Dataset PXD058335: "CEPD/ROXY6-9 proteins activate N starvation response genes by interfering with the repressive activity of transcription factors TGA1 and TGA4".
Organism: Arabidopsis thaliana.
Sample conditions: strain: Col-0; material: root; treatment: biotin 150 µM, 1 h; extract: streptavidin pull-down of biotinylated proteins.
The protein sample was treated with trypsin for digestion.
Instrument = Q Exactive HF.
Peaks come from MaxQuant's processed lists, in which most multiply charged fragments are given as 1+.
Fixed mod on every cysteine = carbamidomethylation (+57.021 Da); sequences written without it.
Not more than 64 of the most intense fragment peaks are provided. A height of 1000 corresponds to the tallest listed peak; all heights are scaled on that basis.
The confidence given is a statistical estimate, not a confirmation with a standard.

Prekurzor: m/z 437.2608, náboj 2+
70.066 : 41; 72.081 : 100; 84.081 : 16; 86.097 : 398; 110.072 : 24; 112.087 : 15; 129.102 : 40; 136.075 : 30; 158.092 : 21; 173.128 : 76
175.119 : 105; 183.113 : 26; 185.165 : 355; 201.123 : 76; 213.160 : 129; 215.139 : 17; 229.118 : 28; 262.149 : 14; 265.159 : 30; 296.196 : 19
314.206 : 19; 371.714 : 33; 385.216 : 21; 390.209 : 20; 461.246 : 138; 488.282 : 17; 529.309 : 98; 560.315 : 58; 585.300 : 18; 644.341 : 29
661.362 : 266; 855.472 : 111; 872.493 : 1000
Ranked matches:
* LVTVAQSR (99%)
Elemental formula: C37H68N12O12
Calculated monoisotopic mass: 872.5080 Da
Precursor error: -1.1 ppm
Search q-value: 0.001
Assigned peaks:
m/z 72.081: imm. V
m/z 86.097: imm. L/I
m/z 112.087: imm. R-NH3
m/z 158.092: y1-NH3
m/z 173.128: int VT-CO
m/z 175.119: y1
m/z 183.113: int VT-H2O
m/z 185.165: a2
m/z 201.123: int VT
m/z 213.160: b2
m/z 262.149: y2
m/z 296.196: b3-H2O
m/z 314.206: b3
m/z 371.714: y7-H2O++
m/z 390.209: y3
m/z 461.246: y4
m/z 560.315: y5
m/z 644.341: y6-NH3
m/z 661.362: y6